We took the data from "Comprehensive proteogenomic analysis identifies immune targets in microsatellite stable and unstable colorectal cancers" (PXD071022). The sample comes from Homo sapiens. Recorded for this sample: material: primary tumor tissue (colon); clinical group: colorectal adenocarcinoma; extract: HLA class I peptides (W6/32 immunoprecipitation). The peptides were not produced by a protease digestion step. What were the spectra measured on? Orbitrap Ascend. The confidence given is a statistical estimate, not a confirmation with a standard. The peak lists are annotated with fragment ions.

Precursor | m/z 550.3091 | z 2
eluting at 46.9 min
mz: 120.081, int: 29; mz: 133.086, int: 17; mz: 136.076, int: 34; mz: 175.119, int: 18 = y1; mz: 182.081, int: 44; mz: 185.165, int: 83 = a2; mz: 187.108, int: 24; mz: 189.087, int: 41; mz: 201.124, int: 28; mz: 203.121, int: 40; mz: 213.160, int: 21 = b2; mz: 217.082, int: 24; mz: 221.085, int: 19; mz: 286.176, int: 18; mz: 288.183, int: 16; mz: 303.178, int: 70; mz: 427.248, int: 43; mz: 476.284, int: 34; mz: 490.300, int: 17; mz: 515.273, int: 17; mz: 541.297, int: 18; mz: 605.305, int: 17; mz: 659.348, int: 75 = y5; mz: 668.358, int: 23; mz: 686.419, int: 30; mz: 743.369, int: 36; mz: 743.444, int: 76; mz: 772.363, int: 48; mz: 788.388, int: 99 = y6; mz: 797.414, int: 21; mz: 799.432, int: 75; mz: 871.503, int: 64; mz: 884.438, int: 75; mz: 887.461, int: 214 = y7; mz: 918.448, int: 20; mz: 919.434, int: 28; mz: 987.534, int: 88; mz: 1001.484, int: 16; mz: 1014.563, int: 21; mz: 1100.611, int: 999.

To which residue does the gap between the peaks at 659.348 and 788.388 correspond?
Measured gap 129.040 versus residue mass 129.043: a match to glutamate (E).

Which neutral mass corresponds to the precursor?
It comes to 1098.604 Da, via (m/z − 1.00728) × 2.

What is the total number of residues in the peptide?
9 residues.

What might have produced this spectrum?
LVVENQELR
Estimated confidence: very high

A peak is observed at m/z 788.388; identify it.
The signal at m/z 788.388 is annotated y6: the last 6 residues (ENQELR), charge 1+.

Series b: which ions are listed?
b2.

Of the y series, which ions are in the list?
y1, y5, y6 and y7.

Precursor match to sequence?
Theoretical m/z 550.3089; mass error +0.3 ppm.